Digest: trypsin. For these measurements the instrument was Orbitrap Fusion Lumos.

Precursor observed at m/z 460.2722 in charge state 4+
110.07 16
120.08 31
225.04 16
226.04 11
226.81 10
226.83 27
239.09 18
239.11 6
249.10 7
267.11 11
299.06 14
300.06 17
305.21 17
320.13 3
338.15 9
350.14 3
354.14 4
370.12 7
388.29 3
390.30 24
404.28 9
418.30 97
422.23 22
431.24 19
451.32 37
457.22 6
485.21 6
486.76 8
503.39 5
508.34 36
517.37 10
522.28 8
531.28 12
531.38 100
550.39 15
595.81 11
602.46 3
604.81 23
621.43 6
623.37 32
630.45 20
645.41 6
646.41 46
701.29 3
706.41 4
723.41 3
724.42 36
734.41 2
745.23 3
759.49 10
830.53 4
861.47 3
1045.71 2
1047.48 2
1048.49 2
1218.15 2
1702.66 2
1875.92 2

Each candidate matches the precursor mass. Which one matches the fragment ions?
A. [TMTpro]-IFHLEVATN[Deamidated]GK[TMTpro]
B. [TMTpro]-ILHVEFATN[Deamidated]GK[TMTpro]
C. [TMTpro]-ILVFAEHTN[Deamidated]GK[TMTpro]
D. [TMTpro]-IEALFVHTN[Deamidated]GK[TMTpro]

The answer is C, [TMTpro]-ILVFAEHTN[Deamidated]GK[TMTpro]. Totals of matched b and y ions: 5 for A, 6 for B, 11 for C and 7 for D.

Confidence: firm, 99%
Annotation:
ion	m/z
y1	451.32
y2	508.34
y3	623.37
y4	724.42
y5	861.47
y5^2	431.24
y7^2	531.28
y8^2	604.81
b1	418.30
b2	531.38
b3	630.45
y4-H2O	706.41
y5-H2O^2	422.23
y6-H2O^2	486.76
y7-H2O^2	522.28
y8-H2O^2	595.81
a1	390.30
a2	503.39
a3	602.46
internal-HT	239.11
internal-EH-H2O	249.10
internal-EH	267.11
internal-AEH-H2O	320.13
internal-AEH	338.15
internal-HTN[Deamidated]	354.14
internal-FAEH	485.21
imm. H	110.07
imm. F	120.08
cleaved tag	305.21